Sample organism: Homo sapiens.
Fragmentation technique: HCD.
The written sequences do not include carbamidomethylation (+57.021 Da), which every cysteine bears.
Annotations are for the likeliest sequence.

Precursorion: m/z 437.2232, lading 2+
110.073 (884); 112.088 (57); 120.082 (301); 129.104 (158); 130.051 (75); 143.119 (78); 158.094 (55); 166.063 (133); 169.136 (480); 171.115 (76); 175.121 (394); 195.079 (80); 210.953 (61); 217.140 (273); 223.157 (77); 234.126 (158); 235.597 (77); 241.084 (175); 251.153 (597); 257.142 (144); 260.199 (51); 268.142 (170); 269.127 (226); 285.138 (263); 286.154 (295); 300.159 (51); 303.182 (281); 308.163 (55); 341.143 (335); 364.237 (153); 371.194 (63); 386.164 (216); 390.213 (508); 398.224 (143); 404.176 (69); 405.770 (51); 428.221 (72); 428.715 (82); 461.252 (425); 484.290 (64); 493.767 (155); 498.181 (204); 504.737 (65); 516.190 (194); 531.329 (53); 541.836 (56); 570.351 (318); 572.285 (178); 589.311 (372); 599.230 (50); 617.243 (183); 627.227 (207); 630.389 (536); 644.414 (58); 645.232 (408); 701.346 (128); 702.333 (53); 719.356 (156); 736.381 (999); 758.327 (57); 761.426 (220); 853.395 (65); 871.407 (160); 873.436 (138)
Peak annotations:
y1 +R: 175.121
y2 +Q: 303.182
y3 +S: 390.213
y4 +A: 461.252
y5 +Q: 589.311
y6 +F: 736.381
b2 +HF: 285.138
y1-NH3: 158.094
y2-NH3: 286.154
y5-NH3: 572.285
y6-NH3: 719.356
a2: 257.142
prec-H2O^2: 428.221
prec-NH3^2: 428.715
prec: 873.436
imm(H): 110.073
imm(R-NH3): 112.088
imm(F): 120.082
Interpretation: HFQASQR 99%
Modified residues: none
Error: +7.5 ppm
Matched intensity: 43%
Protein match: NF-kappa-B essential modulator (IKBKG, Q9Y6K9)
Position in protein: 81-87
Order not fixed by the main ion series: none